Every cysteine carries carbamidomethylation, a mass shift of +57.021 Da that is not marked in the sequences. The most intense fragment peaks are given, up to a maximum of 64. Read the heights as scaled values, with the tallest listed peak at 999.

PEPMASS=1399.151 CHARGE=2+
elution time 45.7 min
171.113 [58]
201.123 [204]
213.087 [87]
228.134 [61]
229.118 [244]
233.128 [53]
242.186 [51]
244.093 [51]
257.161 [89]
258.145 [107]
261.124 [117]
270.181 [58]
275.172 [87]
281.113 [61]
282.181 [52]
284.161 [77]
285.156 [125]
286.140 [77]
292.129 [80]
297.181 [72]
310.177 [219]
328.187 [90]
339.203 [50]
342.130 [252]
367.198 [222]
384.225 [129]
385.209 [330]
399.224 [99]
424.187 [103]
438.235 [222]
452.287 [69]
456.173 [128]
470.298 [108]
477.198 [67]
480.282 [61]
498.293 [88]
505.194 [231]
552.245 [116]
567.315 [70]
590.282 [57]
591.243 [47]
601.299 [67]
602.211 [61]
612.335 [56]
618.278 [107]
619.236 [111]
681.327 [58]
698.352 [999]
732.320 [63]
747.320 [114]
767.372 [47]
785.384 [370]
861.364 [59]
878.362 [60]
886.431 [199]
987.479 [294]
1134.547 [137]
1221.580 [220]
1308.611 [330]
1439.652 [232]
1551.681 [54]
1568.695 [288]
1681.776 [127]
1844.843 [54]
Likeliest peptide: EVVGINPDEYIEMSSFTTSPYYQK - 0.99
Mods: none | Matched intensity: 86% | Cleavages seen: 19 of 23 | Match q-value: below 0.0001 | Protein: Aminopeptidase (Fjoh_1152, A5FKT5) | Order not shown by the fragments: E1-V2, P7-E9, Q23-K24
Peaks accounted for: 275.172 -> y2, 438.235 -> y3, 601.299 -> y4, 698.352 -> y5, 785.384 -> y6, 886.431 -> y7, 987.479 -> y8, 1134.547 -> y9, 1221.580 -> y10, 1308.611 -> y11, 1439.652 -> y12, 1568.695 -> y13, 1681.776 -> y14, 1844.843 -> y15, 229.118 -> b2, 328.187 -> b3, 385.209 -> b4, 498.293 -> b5, 612.335 -> b6, 257.161 -> y2-H2O, 258.145 -> y2-NH3, 681.327 -> y5-NH3, 767.372 -> y6-H2O, 1551.681 -> y13-NH3, 310.177 -> b3-H2O, 367.198 -> b4-H2O, 480.282 -> b5-H2O, 201.123 -> a2, 470.298 -> a5, 171.113 -> internal GI, 213.087 -> internal PD, 228.134 -> internal IN, 233.128 -> internal PY-CO, 261.124 -> internal PY, 270.181 -> internal VGI, 285.156 -> internal GIN, 286.140 -> internal TSP, 292.129 -> internal YQ, 342.130 -> internal PDE, 384.225 -> internal VGIN, 424.187 -> internal PYY, 456.173 -> internal NPDE, 505.194 -> internal PDEY, 552.245 -> internal PYYQ, 618.278 -> internal PDEYI, 747.320 -> internal PDEYIE

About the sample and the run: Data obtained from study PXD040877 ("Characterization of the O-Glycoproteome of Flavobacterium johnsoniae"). This sample is of Flavobacterium johnsoniae UW101 origin. Sample conditions: strain: UW101; extract: SDS-PAGE gel bands, trypsin digest. Digestion enzyme: trypsin. Data acquired on Orbitrap Fusion Lumos.